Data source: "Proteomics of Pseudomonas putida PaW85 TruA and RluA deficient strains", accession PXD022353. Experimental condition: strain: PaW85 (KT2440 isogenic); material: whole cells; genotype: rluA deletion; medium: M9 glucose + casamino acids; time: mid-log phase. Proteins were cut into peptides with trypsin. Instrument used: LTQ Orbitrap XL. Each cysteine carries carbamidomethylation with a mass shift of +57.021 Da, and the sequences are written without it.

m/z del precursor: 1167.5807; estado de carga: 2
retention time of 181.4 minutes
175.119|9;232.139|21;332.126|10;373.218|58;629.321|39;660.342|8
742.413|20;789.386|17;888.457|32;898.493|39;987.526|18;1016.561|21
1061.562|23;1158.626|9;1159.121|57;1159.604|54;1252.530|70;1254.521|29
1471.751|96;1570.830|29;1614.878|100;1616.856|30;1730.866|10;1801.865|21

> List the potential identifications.
LYQQACVGNDVVVVEGMVPTR
How sure: 0.99

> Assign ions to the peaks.
  1471.751 y14
  373.218 y3
  888.457 y8
  1570.830 y15
  1801.865 y17
  987.526 y9
  789.386 y7
  1730.866 y16
  175.119 y1
  660.342 y6